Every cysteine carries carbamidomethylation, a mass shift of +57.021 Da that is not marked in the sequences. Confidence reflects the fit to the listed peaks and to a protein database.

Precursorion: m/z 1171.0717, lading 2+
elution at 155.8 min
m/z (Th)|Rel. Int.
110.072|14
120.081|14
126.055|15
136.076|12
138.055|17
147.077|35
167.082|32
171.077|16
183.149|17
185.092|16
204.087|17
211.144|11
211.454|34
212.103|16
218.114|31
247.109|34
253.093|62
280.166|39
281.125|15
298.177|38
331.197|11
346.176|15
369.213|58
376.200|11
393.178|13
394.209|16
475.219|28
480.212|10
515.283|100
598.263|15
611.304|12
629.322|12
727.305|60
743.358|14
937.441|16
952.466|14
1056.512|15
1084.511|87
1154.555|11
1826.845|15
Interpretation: HDPTFEPLFPSETTLNPSLAQ
P(correct): 0.99
Close rivals: none close
Modified residues: none; Calculated monoisotopic mass: 2340.1274 Da; Explained intensity: 74%; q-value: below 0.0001; Protein's organism: Homo sapiens; Observed mass: 2340.129 Da; Order taken from the database: H1-D2, P3-F5, P7-L8, P10-L15, P17-S18
Peak identities: y5 515.28; b9 1084.51; b2 253.09; b6 727.31; internal PSLA 369.21; internal PSL-H2O 280.17; internal PSL 298.18; y1 147.08; internal PS-H2O 167.08; y2 218.11; internal PTFE 475.22; internal PL-CO 183.15; internal PS 185.09; internal NP 212.10; b8 937.44; b16 1826.85; y10-NH3 1056.51; internal PTF 346.18; b5 598.26; imm. H 110.07; imm. F 120.08; y6 629.32; internal PL 211.14; y3 331.20

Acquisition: The biological source of the sample is Homo sapiens. Label-free quantitative proteomics of microvessels isolated from human brain samples to measure drug-metabolizing enzymes, transporters and other proteins for use in physiologically based pharmacokinetic models. The samples are individual donor brains. Proteolytic enzyme: trypsin. The peptide ions were fragmented by HCD; the mass spectrometer was Q Exactive HF.